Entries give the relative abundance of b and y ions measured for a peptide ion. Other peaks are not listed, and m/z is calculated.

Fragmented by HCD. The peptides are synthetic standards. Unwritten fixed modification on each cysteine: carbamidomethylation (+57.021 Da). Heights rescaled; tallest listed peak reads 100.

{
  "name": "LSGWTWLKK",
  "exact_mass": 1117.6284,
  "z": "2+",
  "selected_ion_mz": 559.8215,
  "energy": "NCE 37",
  "data": {"1005.552": [100, "y8"], "675.419": [97, "y5"], "275.208": [83, "y2"], "918.520": [75, "y7"], "574.371": [59, "y4"], "388.292": [56, "y3"], "201.123": [49, "b2"], "147.113": [46, "y1"], "503.279": [37, "y8++"], "861.498": [22, "y6"], "459.763": [19, "y7++"], "731.351": [14, "b6"], "431.253": [12, "y6++"], "545.272": [5, "b5"], "444.224": [5, "b4"], "258.145": [5, "b3"], "338.213": [2, "y5++"]}
}

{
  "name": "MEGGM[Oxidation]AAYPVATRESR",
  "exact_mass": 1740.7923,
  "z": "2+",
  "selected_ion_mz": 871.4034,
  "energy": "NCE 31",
  "data": {"262.151": [100, "y2"], "915.501": [67, "y8"], "175.119": [59, "y1"], "741.362": [55, "y14++"], "539.786": [24, "y9++"], "458.254": [22, "y8++"], "1078.564": [19, "y9"], "575.304": [18, "y10++"], "261.090": [17, "b2"]}
}

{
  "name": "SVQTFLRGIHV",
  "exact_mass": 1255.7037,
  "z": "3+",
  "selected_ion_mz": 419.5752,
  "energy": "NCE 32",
  "data": {"255.145": [100, "y2"], "187.108": [57, "b2"], "841.504": [52, "y7"], "471.780": [48, "y8++"], "535.809": [39, "y9++"], "942.552": [25, "y8"], "694.436": [22, "y6"], "421.256": [18, "y7++"], "118.086": [10, "y1"], "581.352": [10, "y5"], "425.251": [9, "y4"], "291.180": [8, "y5++"], "445.248": [7, "b8++"], "347.722": [5, "y6++"], "585.343": [3, "y10++"], "315.166": [2, "b3"]}
}

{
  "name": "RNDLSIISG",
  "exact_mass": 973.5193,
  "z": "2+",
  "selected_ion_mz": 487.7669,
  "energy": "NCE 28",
  "data": {"699.378": [100, "b6"], "163.071": [67, "y2"], "812.462": [63, "b7"], "586.294": [21, "b5"], "450.251": [8, "b8++"], "276.155": [8, "y3"], "386.178": [3, "b3"], "499.262": [3, "b4"], "350.193": [2, "b6++"], "406.735": [1, "b7++"], "293.651": [1, "b5++"], "899.495": [1, "b8"], "271.151": [1, "b2"]}
}

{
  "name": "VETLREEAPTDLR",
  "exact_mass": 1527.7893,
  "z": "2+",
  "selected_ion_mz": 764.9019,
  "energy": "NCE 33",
  "data": {"288.203": [100, "y2"], "1241.601": [46, "b11"], "175.119": [10, "y1"], "650.846": [10, "y11++"], "672.367": [6, "y6"], "857.436": [5, "b7"], "928.473": [4, "b8"], "229.118": [4, "b2"], "601.330": [4, "y5"], "930.453": [4, "y8"], "330.166": [3, "b3"], "801.410": [3, "y7"], "599.351": [2, "b5"], "728.394": [2, "b6"], "1354.685": [1, "b12"], "1126.574": [1, "b10"], "543.781": [1, "y9++"], "403.230": [1, "y3"], "621.304": [1, "b11++"], "715.368": [1, "y12++"], "443.250": [1, "b4"], "504.278": [1, "y4"], "1025.526": [1, "b9"], "563.791": [1, "b10++"], "513.267": [1, "b9++"]}
}

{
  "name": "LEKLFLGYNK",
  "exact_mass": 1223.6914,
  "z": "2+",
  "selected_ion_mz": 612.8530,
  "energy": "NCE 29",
  "data": {"741.393": [100, "y6"], "491.790": [98, "y8++"], "854.477": [91, "y7"], "982.572": [62, "y8"], "481.241": [50, "y4"], "594.325": [46, "y5"], "484.313": [41, "b4"], "243.134": [33, "b2"], "261.156": [31, "y2"], "556.311": [21, "y9++"], "371.229": [18, "b3"], "147.113": [17, "y1"], "631.381": [16, "b5"], "1111.615": [13, "y9"], "744.465": [11, "b6"], "964.550": [10, "b8"], "424.219": [9, "y3"], "1078.593": [5, "b9"], "801.487": [4, "b7"]}
}

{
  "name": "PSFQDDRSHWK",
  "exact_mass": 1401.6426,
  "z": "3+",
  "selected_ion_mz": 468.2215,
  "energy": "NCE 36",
  "data": {"147.113": [100, "y1"], "333.192": [89, "y2"], "185.092": [63, "b2"], "943.438": [58, "y7"], "414.709": [56, "y6++"], "653.302": [50, "y10++"], "1071.497": [43, "y8"], "609.786": [37, "y9++"], "828.411": [28, "y6"], "536.252": [28, "y8++"], "557.283": [13, "y4"], "933.406": [10, "b8"], "713.384": [10, "y5"]}
}

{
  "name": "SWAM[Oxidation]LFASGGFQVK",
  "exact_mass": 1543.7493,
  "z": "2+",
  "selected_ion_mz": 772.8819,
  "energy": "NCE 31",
  "data": {"940.489": [100, "y9"], "793.420": [84, "y8"], "1053.573": [49, "y10"], "274.119": [46, "b2"], "722.383": [46, "y7"], "345.156": [40, "b3"], "492.191": [27, "b4"], "635.351": [24, "y6"], "1271.645": [19, "y12"], "1200.608": [16, "y11"], "147.113": [13, "y1"], "605.275": [10, "b5"], "246.181": [9, "y2"], "374.240": [4, "y3"], "578.330": [4, "y5"], "521.308": [3, "y4"]}
}

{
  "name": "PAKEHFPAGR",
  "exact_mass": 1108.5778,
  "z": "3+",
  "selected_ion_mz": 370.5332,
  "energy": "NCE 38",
  "data": {"400.230": [100, "y4"], "175.119": [29, "y1"], "303.178": [24, "y3"], "169.097": [21, "b2"], "547.299": [21, "y5"], "200.619": [18, "y4++"], "232.140": [10, "y2"], "684.358": [8, "y6"], "426.235": [5, "b4"], "813.400": [5, "y7"], "297.192": [4, "b3"]}
}

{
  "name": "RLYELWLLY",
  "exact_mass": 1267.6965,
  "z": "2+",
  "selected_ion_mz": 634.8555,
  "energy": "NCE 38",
  "data": {"861.462": [100, "b6"], "974.546": [60, "b7"], "675.382": [60, "b5"], "182.081": [24, "y1"], "562.298": [24, "b4"], "295.165": [17, "y2"], "1087.630": [8, "b8"], "431.235": [3, "b6++"], "433.256": [2, "b3"]}
}

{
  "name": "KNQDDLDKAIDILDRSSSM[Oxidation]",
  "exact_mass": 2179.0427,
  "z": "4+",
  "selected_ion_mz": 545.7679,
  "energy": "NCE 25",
  "data": {"166.053": [100, "y1"], "628.810": [34, "b11++"], "672.340": [30, "b18+++"], "685.352": [29, "b12++"], "698.277": [25, "y6"], "643.329": [14, "b17+++"], "676.348": [8, "y12++"], "571.296": [5, "b10++"], "406.184": [5, "y7++"], "253.085": [5, "y2"], "585.307": [5, "b15+++"], "614.318": [4, "b16+++"], "527.271": [3, "y14+++"], "741.894": [2, "b13++"], "583.250": [2, "y5"], "349.642": [2, "y6++"], "514.754": [2, "b9++"]}
}

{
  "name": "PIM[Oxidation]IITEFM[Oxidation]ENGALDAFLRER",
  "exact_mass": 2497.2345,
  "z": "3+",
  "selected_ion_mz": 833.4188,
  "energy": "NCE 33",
  "data": {"358.180": [100, "b3"], "211.144": [47, "b2"], "957.954": [44, "y16++"], "1014.496": [39, "y17++"], "791.452": [35, "y6"], "471.264": [33, "b4"], "175.119": [31, "y1"], "1071.038": [27, "y18++"], "574.315": [26, "y10++"], "396.230": [22, "y6++"], "907.431": [16, "y15++"], "1144.556": [15, "y19++"], "842.909": [13, "y14++"], "631.336": [13, "y11++"], "584.348": [11, "b5"], "814.438": [6, "b7"], "1147.622": [5, "y10"], "304.162": [4, "y2"]}
}

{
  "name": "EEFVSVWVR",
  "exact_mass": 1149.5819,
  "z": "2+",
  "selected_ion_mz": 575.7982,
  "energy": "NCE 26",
  "data": {"646.367": [100, "y5"], "892.504": [32, "y7"], "745.436": [29, "y6"], "460.267": [26, "y3"], "259.092": [20, "b2"], "559.335": [16, "y4"], "406.161": [11, "b3"], "274.187": [5, "y2"], "175.119": [5, "y1"], "446.756": [3, "y7++"], "505.229": [2, "b4"], "373.221": [2, "y6++"], "1021.547": [1, "y8"], "691.330": [1, "b6"], "592.261": [1, "b5"], "323.687": [1, "y5++"], "877.409": [1, "b7"], "511.277": [1, "y8++"]}
}

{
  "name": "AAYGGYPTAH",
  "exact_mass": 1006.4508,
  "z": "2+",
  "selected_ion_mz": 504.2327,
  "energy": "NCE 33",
  "data": {"425.214": [100, "y4"], "702.321": [79, "y7"], "156.077": [53, "y1"], "227.114": [23, "y2"], "645.299": [22, "y6"], "143.081": [19, "b2"], "865.384": [18, "y8"], "588.278": [12, "y5"], "328.162": [8, "y3"], "433.196": [6, "y8++"], "306.145": [3, "b3"], "363.166": [2, "b4"], "420.188": [2, "b5"], "294.642": [1, "y5++"]}
}